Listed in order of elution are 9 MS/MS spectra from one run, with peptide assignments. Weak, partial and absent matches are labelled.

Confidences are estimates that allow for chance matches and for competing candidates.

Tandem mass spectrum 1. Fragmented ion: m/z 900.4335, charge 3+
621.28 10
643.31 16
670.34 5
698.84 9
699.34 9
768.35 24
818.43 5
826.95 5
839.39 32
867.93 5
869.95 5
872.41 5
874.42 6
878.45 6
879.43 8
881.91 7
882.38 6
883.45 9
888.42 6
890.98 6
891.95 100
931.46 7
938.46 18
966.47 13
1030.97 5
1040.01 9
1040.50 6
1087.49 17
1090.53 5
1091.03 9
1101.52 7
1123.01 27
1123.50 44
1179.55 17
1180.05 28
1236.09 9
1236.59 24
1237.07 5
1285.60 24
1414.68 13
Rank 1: VEIIAN[+0.9840]DQ[+0.9840]GNRTTPSYVAFTDTER
Match probability: 0.35
Could also be: VEILAN[+0.9840]DQ[+0.9840]GNRTTPSYVAFTDTER, probability 0.35; VEIIAN[+0.9840]DQGN[+0.9840]RTTPSYVAFTDTER, probability 0.10; VEIIANDQ[+0.9840]GN[+0.9840]RTTPSYVAFTDTER, probability 0.10
Measured neutral mass: 2698.279 Da
Assigned peaks, taking the likeliest candidate:
621.28  y5
768.35  y6
839.39  y7
938.46  y8
1101.52  y9
1285.60  y11
643.31  y11(2+)
879.43  y15(2+)
1087.49  y19(2+)
1123.01  y20(2+)
1179.55  y21(2+)
1236.09  y22(2+)
1414.68  b13
966.47  b18(2+)
1040.01  b19(2+)
1090.53  b20(2+)
698.84  b13-H2O(2+)
699.34  b13-NH3(2+)
872.41  b16-H2O(2+)
1091.03  b20(2+) isotope
1123.50  y20(2+) isotope
1180.05  y21(2+) isotope
1236.59  y22(2+) isotope

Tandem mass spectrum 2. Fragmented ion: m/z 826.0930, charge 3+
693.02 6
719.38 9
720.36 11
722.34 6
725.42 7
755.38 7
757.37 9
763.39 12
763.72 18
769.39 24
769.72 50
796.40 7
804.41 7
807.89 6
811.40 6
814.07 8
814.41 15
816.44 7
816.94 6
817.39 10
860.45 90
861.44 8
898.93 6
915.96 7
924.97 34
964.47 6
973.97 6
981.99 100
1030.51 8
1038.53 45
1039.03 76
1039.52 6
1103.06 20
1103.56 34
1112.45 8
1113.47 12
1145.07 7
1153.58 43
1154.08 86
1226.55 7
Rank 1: AVTELNEPLSN[+0.9840]EDRNLLSVAYK
Match probability: 0.40
Could also be: AVTELNEPLSNEDRN[+0.9840]LLSVAYK, probability 0.40; none of these, probability 0.20
These differ only in where the modification sits.
Protein: 14-3-3 protein eta (YWHAH, Q04917); Residues: 29-50; Organism: Homo sapiens; Measured neutral mass: 2475.257 Da
Assigned peaks, taking the likeliest candidate:
755.38  y13(2+)
860.45  y15(2+)
924.97  y16(2+)
981.99  y17(2+)
1038.53  y18(2+)
1103.06  y19(2+)
1153.58  y20(2+)
769.39  y20(3+)
757.37  b7
898.93  b16(2+)
915.96  y16-H2O(2+)
1145.07  y20-NH3(2+)
1039.52  b19-H2O(2+)
769.72  y20(3+) isotope
1039.03  y18(2+) isotope
1103.56  y19(2+) isotope
1154.08  y20(2+) isotope

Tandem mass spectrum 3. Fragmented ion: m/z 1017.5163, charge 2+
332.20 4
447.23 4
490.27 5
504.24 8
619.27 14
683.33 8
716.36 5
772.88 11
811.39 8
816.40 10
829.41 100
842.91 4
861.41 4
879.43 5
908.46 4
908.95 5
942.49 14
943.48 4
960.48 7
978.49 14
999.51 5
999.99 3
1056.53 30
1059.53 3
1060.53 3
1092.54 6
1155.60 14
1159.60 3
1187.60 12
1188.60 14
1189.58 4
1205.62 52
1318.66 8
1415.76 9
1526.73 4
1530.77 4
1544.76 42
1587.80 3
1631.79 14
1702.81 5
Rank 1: AFLASPEYVNLPIN[+0.9840]GN[+0.9840]GKQ
Match probability: 0.75
Could also be: AFLASPEYVNLPIN[+0.9840]GNGKQ[+0.9840], probability 0.20
These differ only in where the modification sits.
Protein: Glutathione S-transferase P (GSTP1, P09211); Residues: 192-210; Organism: Homo sapiens; Measured neutral mass: 2033.018 Da
Assigned peaks, taking the likeliest candidate:
447.23  y4
504.24  y5
619.27  y6
829.41  y8
942.49  y9
1056.53  y10
1155.60  y11
1318.66  y12
1544.76  y14
772.88  y14(2+)
1631.79  y15
816.40  y15(2+)
908.46  y17(2+)
332.20  b3
490.27  b5
716.36  b7
879.43  b8
978.49  b9
1092.54  b10
1205.62  b11
1415.76  b13
1530.77  b14
1587.80  b15
1702.81  b16
1526.73  y14-H2O
842.91  y16-H2O(2+)
861.41  b8-H2O
960.48  b9-H2O
1187.60  b11-H2O
1188.60  b11-NH3
908.95  y17(2+) isotope

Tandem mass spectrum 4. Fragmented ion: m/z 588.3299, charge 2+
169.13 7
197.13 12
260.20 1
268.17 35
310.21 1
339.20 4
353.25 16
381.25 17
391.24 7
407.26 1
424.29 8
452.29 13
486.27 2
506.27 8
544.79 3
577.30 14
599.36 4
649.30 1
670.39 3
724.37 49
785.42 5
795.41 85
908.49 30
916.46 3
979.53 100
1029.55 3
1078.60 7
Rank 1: PVAIAFADMLK
Match probability: 0.99
Error: +2.7 ppm; Explained intensity: 97%; Protein: Tropomodulin-2 (TMOD2, Q9NZR1); Residues: 241-251; Organism: Homo sapiens; Measured neutral mass: 1174.645 Da
Assigned peaks:
260.20  y2
391.24  y3
506.27  y4
577.30  y5
724.37  y6
795.41  y7
908.49  y8
979.53  y9
1078.60  y10
197.13  b2
268.17  b3
381.25  b4
452.29  b5
599.36  b6
670.39  b7
785.42  b8
916.46  b9
1029.55  b10
169.13  a2
353.25  a4
424.29  a5

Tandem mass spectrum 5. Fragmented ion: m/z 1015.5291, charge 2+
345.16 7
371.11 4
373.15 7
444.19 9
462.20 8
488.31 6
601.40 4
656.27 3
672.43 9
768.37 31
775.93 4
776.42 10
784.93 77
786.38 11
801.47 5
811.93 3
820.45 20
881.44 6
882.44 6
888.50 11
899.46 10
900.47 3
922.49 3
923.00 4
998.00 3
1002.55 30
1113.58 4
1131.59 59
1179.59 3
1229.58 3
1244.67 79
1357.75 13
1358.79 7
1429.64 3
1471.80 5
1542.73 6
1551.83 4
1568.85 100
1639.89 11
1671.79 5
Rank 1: EGGFAPNILENSEALELVK
Match probability: 0.99
Error: +3.4 ppm; Explained intensity: 94%; Protein: Gamma-enolase (ENO2, P09104); Residues: 210-228; Organism: Homo sapiens; Measured neutral mass: 2029.044 Da
Assigned peaks:
488.31  y4
601.40  y5
672.43  y6
801.47  y7
888.50  y8
1002.55  y9
1131.59  y10
1244.67  y11
1357.75  y12
1471.80  y13
1568.85  y14
784.93  y14(2+)
1639.89  y15
820.45  y15(2+)
922.49  y17(2+)
462.20  b5
786.38  b8
899.46  b9
1229.58  b12
1542.73  b15
1671.79  b16
1113.58  y10-H2O
1551.83  y14-NH3
776.42  y14-NH3(2+)
811.93  y15-NH3(2+)
373.15  b4-H2O
444.19  b5-H2O
656.27  b7-NH3
768.37  b8-H2O
881.44  b9-H2O
882.44  b9-NH3
923.00  y17(2+) isotope

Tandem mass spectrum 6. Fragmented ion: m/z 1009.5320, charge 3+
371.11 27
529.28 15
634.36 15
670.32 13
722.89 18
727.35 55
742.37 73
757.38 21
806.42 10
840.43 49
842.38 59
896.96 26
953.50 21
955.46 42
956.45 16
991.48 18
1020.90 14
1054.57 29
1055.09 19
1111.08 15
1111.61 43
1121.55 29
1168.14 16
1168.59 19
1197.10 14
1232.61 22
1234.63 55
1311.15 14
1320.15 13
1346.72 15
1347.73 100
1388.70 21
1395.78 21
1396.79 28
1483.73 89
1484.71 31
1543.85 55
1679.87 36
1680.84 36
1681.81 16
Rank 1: HIAQLAGN[+0.9840]SDLILPVPAFNVIN[+0.9840]GGSHAGNK
Match probability: 0.90
Error: +4.0 ppm; Explained intensity: 69%; Protein: Gamma-enolase (ENO2, P09104); Residues: 133-162; Organism: Homo sapiens; Measured neutral mass: 3025.574 Da
Assigned peaks:
670.32  y7
727.35  y8
842.38  y9
955.46  y10
1168.59  y12
1483.73  y15
742.37  y15(2+)
1679.87  y17
840.43  y17(2+)
896.96  y18(2+)
953.50  y19(2+)
1111.08  y22(2+)
1197.10  y24(2+)
1232.61  y25(2+)
1388.70  y28(2+)
634.36  b6
806.42  b8
1121.55  b11
1234.63  b12
1347.73  b13
722.89  b14(2+)
1543.85  b15
1311.15  b26-NH3(2+)

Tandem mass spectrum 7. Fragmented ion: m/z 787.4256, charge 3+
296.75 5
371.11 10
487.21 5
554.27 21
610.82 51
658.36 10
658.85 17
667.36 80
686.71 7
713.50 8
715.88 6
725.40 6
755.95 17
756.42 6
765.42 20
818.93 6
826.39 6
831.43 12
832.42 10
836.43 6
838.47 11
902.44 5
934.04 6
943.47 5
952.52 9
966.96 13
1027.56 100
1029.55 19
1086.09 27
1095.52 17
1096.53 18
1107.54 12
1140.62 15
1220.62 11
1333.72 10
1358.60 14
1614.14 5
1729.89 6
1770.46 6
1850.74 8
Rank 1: HIADLAGNSEVILPVPAFNVING
Match probability: 0.90
Error: +0.6 ppm; Explained intensity: 66%; Protein: Alpha-enolase (ENO1, P06733); Residues: 133-155; Organism: Homo sapiens; Measured neutral mass: 2359.255 Da
Assigned peaks:
831.43  y8
1027.56  y10
1140.62  y11
1107.54  b11
554.27  b11(2+)
1220.62  b12
610.82  b12(2+)
1333.72  b13
667.36  b13(2+)
715.88  b14(2+)
765.42  b15(2+)
1029.55  b20(2+)
1086.09  b21(2+)
658.36  b13-H2O(2+)
658.85  b13-NH3(2+)
756.42  b15-H2O(2+)

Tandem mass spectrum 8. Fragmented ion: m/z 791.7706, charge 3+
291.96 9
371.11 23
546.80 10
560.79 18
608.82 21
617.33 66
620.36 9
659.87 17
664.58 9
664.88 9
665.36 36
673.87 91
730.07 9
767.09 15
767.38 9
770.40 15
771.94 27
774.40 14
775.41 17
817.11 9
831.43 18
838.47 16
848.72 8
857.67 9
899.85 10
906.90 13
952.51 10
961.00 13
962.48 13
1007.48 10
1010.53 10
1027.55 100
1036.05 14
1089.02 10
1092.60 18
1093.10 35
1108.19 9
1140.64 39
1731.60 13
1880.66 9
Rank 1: HIAQLAGNSDLILPVPAFNVING
Match probability: 0.90
Error: +2.0 ppm; Explained intensity: 63%; Protein: Gamma-enolase (ENO2, P09104); Residues: 133-155; Organism: Homo sapiens; Measured neutral mass: 2372.290 Da
Assigned peaks:
831.43  y8
1027.55  y10
1140.64  y11
1007.48  b10
560.79  b11(2+)
617.33  b12(2+)
673.87  b13(2+)
771.94  b15(2+)
1036.05  b20(2+)
1092.60  b21(2+)
1010.53  y10-NH3
608.82  b12-NH3(2+)
664.88  b13-H2O(2+)
665.36  b13-NH3(2+)
1093.10  b21(2+) isotope

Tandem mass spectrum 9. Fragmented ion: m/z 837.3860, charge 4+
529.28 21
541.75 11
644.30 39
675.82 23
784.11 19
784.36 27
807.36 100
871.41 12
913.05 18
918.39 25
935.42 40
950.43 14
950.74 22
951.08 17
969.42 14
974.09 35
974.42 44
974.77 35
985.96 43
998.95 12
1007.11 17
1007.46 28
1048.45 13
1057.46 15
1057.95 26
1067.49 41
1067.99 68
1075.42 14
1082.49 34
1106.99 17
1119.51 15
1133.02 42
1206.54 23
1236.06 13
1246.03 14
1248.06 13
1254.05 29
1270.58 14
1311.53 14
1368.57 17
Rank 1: VDIVAINDPFIDLNYMVYMFQYDSTHGK with a calcium ion in place of two protons (+37.947 Da) (unlocalised)
Match probability: 0.40
Could also be: none of these, probability 0.60
Measured neutral mass: 3345.515 Da
Assigned peaks:
529.28  y5
644.30  y6
807.36  y7
935.42  y8
1082.49  y9
541.75  y9(2+)
998.95  y16(2+)
1075.42  y17(2+)
1254.05  y20(2+)
1368.57  y22(2+)
950.43  y23(3+)
974.09  y24(3+)
1007.11  y25(3+)
918.39  y8-NH3

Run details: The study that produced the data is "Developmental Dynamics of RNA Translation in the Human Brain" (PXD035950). Material from Homo sapiens was analysed. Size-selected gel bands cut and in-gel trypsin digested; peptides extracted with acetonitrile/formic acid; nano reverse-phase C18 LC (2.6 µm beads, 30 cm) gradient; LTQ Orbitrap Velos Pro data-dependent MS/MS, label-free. Sample conditions: material: cerebral cortex; time: adult. Protein cleavage by trypsin. These are CID spectra acquired on LTQ Orbitrap Velos.